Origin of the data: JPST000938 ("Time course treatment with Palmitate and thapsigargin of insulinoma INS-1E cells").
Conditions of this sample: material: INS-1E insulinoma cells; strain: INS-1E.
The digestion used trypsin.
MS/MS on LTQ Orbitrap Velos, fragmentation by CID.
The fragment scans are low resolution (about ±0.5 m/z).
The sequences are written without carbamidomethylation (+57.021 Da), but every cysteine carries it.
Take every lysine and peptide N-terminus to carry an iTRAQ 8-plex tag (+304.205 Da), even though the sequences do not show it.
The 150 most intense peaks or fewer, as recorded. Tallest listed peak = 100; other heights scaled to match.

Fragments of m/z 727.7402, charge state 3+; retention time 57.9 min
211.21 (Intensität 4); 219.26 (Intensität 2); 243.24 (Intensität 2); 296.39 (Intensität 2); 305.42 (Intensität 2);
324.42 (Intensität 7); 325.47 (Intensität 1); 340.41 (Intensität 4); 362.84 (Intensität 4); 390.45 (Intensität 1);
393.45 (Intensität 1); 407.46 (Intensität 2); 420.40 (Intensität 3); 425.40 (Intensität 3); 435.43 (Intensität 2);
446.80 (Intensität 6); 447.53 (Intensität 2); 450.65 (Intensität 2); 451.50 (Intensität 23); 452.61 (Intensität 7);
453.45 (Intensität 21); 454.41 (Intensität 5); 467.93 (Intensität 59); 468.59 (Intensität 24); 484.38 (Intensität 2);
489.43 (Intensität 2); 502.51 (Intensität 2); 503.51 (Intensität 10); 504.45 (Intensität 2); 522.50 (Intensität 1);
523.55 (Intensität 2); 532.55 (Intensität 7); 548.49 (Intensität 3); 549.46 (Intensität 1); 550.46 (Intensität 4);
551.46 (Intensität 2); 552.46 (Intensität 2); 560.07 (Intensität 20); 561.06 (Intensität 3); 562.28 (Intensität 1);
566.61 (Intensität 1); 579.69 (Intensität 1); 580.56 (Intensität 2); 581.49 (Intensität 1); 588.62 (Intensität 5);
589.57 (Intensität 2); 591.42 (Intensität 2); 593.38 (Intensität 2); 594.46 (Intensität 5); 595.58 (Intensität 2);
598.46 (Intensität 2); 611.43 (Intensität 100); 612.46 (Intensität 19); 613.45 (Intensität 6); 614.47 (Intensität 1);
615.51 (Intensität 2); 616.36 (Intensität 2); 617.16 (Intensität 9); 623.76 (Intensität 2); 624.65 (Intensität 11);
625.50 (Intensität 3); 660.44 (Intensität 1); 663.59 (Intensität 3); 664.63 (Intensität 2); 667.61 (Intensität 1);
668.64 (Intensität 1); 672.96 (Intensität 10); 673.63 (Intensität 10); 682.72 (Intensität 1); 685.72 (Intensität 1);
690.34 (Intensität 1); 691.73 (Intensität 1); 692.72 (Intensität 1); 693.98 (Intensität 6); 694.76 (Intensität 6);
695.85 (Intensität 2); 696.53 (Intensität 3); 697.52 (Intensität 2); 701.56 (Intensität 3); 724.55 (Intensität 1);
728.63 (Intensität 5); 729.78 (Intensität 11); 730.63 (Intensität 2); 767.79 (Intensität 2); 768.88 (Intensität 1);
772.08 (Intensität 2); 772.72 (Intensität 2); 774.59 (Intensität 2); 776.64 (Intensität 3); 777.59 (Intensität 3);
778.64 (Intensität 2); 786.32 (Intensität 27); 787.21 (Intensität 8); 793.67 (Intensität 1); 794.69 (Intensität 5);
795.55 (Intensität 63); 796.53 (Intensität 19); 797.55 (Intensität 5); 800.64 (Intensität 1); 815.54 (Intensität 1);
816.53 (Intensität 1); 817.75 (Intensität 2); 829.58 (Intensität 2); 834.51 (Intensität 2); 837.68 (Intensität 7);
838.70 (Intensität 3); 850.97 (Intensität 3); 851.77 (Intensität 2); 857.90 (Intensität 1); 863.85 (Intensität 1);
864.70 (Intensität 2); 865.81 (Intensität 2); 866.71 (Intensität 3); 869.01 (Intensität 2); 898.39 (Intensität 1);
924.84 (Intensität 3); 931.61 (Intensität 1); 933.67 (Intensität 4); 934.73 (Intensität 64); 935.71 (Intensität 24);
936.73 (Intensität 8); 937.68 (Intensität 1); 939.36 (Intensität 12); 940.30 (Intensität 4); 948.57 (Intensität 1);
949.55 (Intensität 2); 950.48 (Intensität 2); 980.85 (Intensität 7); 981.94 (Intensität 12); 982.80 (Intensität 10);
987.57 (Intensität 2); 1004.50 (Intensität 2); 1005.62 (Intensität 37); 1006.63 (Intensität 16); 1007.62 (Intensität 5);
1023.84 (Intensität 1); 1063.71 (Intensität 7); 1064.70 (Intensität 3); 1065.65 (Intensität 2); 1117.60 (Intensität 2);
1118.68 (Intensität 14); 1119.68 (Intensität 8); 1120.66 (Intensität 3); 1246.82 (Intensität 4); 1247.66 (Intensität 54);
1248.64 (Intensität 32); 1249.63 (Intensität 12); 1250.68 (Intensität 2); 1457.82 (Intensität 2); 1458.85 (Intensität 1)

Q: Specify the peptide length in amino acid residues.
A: Peptide length = 13 residues.

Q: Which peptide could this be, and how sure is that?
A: M[Oxidation]EDVPLLEPLICK
Certainty: firm

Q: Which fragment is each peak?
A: 451.50: y1, 452.61: y1 isotope, 467.93: y5++, 503.51: b6++, 532.55: y6++, 560.07: b7++, 593.38: y2-H2O, 611.43: y2, 612.46: y2 isotope, 624.65: b8++, 672.96: b9++, 693.98: y9++, 696.53: b3, 697.52: b3 isotope, 729.78: b10++, 786.32: b11++, 795.55: b4, 796.53: b4 isotope, 837.68: y4, 838.70: y4 isotope, 934.73: y5, 935.71: y5 isotope, 1005.62: b6, 1006.63: b6 isotope, 1063.71: y6, 1064.70: y6 isotope, 1118.68: b7, 1119.68: b7 isotope, 1247.66: b8, 1248.64: b8 isotope

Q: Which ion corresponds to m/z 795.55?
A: m/z 795.55 is due to b4, that is, the first 4 residues (MEDV), charge 1+.

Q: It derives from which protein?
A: WD repeat domain 20 (Wdr20, A0A8I6A891, Rattus norvegicus), residues 591 to 603; it is shared, with other genes numbering 1.